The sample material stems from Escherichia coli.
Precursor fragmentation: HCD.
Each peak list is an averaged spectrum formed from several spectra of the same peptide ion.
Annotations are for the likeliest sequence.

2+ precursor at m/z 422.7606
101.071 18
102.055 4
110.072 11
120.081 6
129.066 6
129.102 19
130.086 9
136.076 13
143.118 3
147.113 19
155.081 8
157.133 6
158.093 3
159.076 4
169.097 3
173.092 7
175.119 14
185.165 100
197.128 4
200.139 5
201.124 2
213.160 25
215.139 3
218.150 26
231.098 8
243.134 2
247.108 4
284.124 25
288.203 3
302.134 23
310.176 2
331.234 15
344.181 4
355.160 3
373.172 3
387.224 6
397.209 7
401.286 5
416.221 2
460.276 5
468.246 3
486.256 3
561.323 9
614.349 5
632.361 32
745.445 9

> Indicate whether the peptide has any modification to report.
No, there is none to report.

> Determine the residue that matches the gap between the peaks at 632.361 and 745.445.
Observed 113.084, residue mass 113.084, matched to leucine or isoleucine (L/I).

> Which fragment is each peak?
147.11	y1
218.15	y2
331.23	y3
460.28	y4
561.32	y5
632.36	y6
745.45	y7
213.16	b2
129.10	y1-H2O
130.09	y1-NH3
200.14	y2-H2O
201.12	y2-NH3
614.35	y6-H2O
185.17	a2
155.08	int AT-H2O
173.09	int AT
215.14	int EI-CO
231.10	int TE
243.13	int EI
284.12	int ATE-H2O
302.13	int ATE
344.18	int TEI
102.06	imm. E

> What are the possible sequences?
VLATEIAK, 99%